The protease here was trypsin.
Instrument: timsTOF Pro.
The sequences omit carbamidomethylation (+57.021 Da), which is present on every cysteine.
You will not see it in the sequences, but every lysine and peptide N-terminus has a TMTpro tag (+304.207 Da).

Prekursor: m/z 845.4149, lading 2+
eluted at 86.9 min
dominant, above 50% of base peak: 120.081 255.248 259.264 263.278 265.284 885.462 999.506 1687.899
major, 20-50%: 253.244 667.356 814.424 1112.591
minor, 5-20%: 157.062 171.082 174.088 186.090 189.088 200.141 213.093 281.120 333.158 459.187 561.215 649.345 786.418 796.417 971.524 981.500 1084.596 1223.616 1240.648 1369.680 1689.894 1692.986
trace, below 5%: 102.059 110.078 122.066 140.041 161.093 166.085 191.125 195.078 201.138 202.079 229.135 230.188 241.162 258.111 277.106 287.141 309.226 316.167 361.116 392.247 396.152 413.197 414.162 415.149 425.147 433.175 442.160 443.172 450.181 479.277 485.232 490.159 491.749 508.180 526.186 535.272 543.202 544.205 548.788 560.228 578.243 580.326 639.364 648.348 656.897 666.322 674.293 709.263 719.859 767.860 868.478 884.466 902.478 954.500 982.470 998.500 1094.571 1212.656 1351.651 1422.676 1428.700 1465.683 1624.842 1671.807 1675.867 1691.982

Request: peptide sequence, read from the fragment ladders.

Precursor at m/z 845.4149 and 2+, hence neutral mass 1688.815 Da.

b series, N-terminal end first, starting from the mass of a proton (1.007):
b1 392.247: +391.240 = S with the terminal +304.21
b2 479.277: +87.030 = S
b3 580.326: +101.049 = T
b4 667.356: +87.030 = S
b5 814.424: +147.068 = F
b6 885.462: +71.038 = A
b7 999.506: +114.044 = N
b8 1112.591: +113.085 = L/I
b9 1240.648: +128.057 = Q
b10 1369.680: +129.032 = E
Remaining mass between the last b ion and MH+ - H2O: 302.13 = a gap (residues unknown)

From these steps alone: SSTSFANLQE[gap 302.13]. L is written for L/I.

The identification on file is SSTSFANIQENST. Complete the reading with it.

The gap of 302.13 is NST, calculated 302.123.
Whole peptide: calculated 1688.818 Da, measured 1688.815.

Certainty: 99%
Peak labels: 120.08: imm(F), 189.09: y2-H2O, 333.16: int FAN, 392.25: b1, 450.18: y4, 479.28: b2, 485.23: int NIQE, 560.23: y5-H2O, 561.22: y5-NH3, 578.24: y5, 580.33: b3, 639.36: a4, 649.35: b4-H2O, 667.36: b4, 674.29: y6-NH3, 796.42: b5-H2O, 814.42: b5, 885.46: b6, 981.50: b7-H2O, 982.47: b7-NH3, 999.51: b7, 1084.60: a8, 1094.57: b8-H2O, 1112.59: b8, 1212.66: a9, 1223.62: b9-NH3, 1240.65: b9, 1369.68: b10